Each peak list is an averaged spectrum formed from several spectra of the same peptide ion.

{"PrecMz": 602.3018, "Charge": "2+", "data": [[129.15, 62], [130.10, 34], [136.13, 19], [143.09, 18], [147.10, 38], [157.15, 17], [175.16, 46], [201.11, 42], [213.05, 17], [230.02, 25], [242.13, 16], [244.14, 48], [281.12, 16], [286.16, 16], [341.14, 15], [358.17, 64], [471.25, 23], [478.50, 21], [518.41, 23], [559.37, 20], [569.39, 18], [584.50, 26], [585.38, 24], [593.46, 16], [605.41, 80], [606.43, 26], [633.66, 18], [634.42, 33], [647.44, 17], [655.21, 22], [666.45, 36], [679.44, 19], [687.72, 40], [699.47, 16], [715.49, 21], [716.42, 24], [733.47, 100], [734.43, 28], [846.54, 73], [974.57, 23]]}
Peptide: NDQLQSTIER, probability 99%
Molecular formula: C48H82N16O20; Backbone bonds with an ion: 6 of 9; Order not shown by the fragments: N1-D2, T7-E9
Peak labels: 175.16 = y1, 518.41 = y4, 605.41 = y5, 733.47 = y6, 846.54 = y7, 974.57 = y8, 230.02 = b2, 358.17 = b3, 471.25 = b4, 157.15 = y1-H2O, 286.16 = y2-H2O, 715.49 = y6-H2O, 716.42 = y6-NH3, 213.05 = b2-NH3, 341.14 = b3-NH3, 593.46 = parent-H2O++, 606.43 = y5 iso1, 734.43 = y6 iso1

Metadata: The material is from Zea mays. Spectra were acquired by HCD fragmentation. Fragment masses are of low resolution, good to about 0.5 m/z.